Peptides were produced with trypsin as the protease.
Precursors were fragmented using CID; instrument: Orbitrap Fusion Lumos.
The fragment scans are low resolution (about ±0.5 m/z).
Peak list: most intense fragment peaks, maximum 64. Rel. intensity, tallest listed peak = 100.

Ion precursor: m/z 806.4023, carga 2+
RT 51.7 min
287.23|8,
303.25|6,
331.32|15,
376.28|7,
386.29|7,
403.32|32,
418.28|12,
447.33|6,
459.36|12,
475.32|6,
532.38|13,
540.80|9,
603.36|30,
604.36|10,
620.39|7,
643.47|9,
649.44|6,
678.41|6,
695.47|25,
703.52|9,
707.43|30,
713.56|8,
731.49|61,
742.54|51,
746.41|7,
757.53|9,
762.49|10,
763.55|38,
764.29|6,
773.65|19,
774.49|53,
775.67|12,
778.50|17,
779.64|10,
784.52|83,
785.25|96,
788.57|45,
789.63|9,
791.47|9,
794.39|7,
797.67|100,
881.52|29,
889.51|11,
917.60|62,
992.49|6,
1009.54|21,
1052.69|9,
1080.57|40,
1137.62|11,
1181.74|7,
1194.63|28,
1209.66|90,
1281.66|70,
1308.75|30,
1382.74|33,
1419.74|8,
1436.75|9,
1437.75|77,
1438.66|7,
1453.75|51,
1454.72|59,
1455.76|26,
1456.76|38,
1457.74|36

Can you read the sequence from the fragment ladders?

The neutral mass of the precursor (m/z 806.4023, 2+) is 1610.790 Da.

y-ion series, C-terminus onward, starting at 19.018 (water plus a proton):
y 403.32: +384.30 = a gap of unknown composition
y 532.38: +129.06 = E
y 695.47: +163.09 = Y
y 881.52: +186.05 = W
y 1009.54: +128.02 = Q
y 1137.62: +128.08 = Q
y 1194.63: +57.01 = G
y 1281.66: +87.03 = S
Difference between MH+ and the last y ion: 330.14 = T with the terminal +229.16

For the b series, read from the N-terminus and start from a proton (1.007):
b1 331.32: +330.31 = T with the terminal +229.16
b2 418.28: +86.96 = S
b3 475.32: +57.04 = G
b4 603.36: +128.04 = Q
b5 731.49: +128.13 = Q
b6 917.60: +186.11 = W
b7 1080.57: +162.97 = Y
b8 1209.66: +129.09 = E
b9 1308.75: +99.09 = V
b10 1437.75: +129.00 = E
MH+ less water exceeds the last b ion by 156.04, corresponding to R

The spectrum is assigned to (+229.16)-TSGQQWYEVER, calculated mass 1610.789 Da.

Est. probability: 0.99
Assignments: [(403.32, "y3"), (532.38, "y4"), (695.47, "y5"), (881.52, "y6"), (1009.54, "y7"), (1137.62, "y8"), (1194.63, "y9"), (1281.66, "y10"), (331.32, "b1"), (418.28, "b2"), (475.32, "b3"), (603.36, "b4"), (731.49, "b5"), (917.60, "b6"), (1080.57, "b7"), (1209.66, "b8"), (1308.75, "b9"), (1437.75, "b10"), (287.23, "y2-17"), (386.29, "y3-17"), (678.41, "y5-17"), (992.49, "y7-17"), (1419.74, "b10-18"), (303.25, "a1"), (447.33, "a3"), (703.52, "a5"), (889.51, "a6"), (1181.74, "a8"), (797.67, "p-18^2+"), (604.36, "b4 isotope"), (1438.66, "b10 isotope")]